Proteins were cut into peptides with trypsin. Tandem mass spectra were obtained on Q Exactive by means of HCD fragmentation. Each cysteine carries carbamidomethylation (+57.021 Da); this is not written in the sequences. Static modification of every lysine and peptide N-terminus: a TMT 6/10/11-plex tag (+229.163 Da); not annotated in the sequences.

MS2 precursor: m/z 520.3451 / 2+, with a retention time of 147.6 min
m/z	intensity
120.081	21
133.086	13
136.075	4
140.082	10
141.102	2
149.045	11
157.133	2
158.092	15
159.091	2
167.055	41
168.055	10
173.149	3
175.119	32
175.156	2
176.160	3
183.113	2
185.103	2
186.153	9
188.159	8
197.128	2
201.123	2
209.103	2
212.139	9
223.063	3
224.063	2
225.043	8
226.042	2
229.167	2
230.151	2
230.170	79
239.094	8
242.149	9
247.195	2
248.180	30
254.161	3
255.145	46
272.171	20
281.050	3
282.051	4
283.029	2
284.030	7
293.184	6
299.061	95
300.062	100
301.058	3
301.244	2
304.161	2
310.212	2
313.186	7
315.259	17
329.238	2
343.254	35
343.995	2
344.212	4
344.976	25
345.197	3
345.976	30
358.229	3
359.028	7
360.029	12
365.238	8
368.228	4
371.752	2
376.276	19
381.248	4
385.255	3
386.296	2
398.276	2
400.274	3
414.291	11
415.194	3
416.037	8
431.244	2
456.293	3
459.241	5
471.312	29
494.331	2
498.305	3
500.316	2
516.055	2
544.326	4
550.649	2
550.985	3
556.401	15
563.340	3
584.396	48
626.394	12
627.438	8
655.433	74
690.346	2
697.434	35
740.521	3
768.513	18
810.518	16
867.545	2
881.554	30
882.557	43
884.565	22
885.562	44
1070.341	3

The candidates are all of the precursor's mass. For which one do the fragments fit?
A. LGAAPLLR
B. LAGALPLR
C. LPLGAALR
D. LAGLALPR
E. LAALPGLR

Answer: D

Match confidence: 98%
Fragment matches: 158.092 (y1-NH3) | 175.119 (y1) | 230.170 (intact tag) | 242.149 (internal AGL) | 254.161 (y2-H2O) | 255.145 (y2-NH3) | 272.171 (y2) | 313.186 (internal AGLA) | 315.259 (a1) | 343.254 (b1) | 368.228 (y3-NH3) | 385.255 (y3) | 386.296 (a2) | 414.291 (b2) | 456.293 (y4) | 471.312 (b3) | 556.401 (a4) | 584.396 (b4) | 626.394 (y6) | 627.438 (a5) | 655.433 (b5) | 697.434 (y7) | 740.521 (a6) | 768.513 (b6)